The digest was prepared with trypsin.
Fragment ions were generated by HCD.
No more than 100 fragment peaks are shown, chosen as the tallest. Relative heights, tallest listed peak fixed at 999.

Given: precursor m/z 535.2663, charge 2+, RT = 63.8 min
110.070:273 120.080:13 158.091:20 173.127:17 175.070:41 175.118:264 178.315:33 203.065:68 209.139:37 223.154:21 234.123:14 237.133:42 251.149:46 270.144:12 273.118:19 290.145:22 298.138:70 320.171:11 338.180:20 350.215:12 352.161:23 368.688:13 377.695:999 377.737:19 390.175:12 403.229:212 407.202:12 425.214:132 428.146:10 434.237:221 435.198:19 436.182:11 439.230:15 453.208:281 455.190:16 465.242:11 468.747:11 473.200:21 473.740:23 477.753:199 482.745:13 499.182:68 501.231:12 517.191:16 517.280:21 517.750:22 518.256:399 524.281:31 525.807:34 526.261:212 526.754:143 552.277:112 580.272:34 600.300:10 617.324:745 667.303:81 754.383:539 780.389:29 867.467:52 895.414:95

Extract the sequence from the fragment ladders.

The 2+ precursor ion, m/z 535.2663, has neutral mass 1068.518 Da.

y series | from C-terminus | start H2O + H+ (19.018):
y1 175.118: +156.100 = R
y2 290.145: +115.027 = D
y3 403.229: +113.084 = L/I
y4 518.256: +115.027 = D
y5 617.324: +99.068 = V
y6 754.383: +137.059 = H
y7 867.467: +113.084 = L/I
Last y ion to MH+: 202.06 = a mass that would fit A + M, or D + S

b ladder as read from the N-terminus, with a proton (1.007) as the base:
b2 203.065: +202.058 = a mass that would fit A + M, or D + S
b4 453.208: +250.143 = a mass that would fit H + L/I
b5 552.277: +99.069 = V
b6 667.303: +115.026 = D
b7 780.389: +113.086 = L/I
b8 895.414: +115.025 = D
Interval from the last b ion to the full peptide (MH+ less H2O): 156.10 = R

These singly charged ions give only part of the sequence: {202.058}LHVDLDR. Mass does not tell L from I, so L stands for either.

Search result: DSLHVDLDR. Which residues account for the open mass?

DS accounts for the 202.058 gap (calc. 202.059).
Its calculated mass is 1068.520 Da, and the precursor gives 1068.518.

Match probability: 0.99
Annotated peaks: imm(H) (110.07) | y_1-NH3+ (158.09) | a_2+ (175.07) | y_1+ (175.12) | b_2+ (203.07) | internal HV-CO (209.14) | internal LH-CO (223.15) | internal HV (237.13) | internal LH (251.15) | y_2-NH3+ (273.12) | y_2+ (290.15) | b_3-H2O+ (298.14) | internal SLH-H2O (320.17) | internal SLH (338.18) | internal LHV (350.22) | internal HVD (352.16) | y_6-H2O++ (368.69) | y_6++ (377.70) | y_3+ (403.23) | a_4+ (425.21) | y_7++ (434.24) | b_4-H2O+ (435.20) | b_4+ (453.21) | internal LHVD (465.24) | y_8-H2O++ (468.75) | y_8++ (477.75) | y_4-NH3+ (501.23) | y_4+ (518.26) | a_5+ (524.28) | parent-H2O++ (526.26) | parent-NH3++ (526.75) | b_5+ (552.28) | y_5-NH3+ (600.30) | y_5+ (617.32) | b_6+ (667.30) | y_6+ (754.38) | b_7+ (780.39) | y_7+ (867.47) | b_8+ (895.41)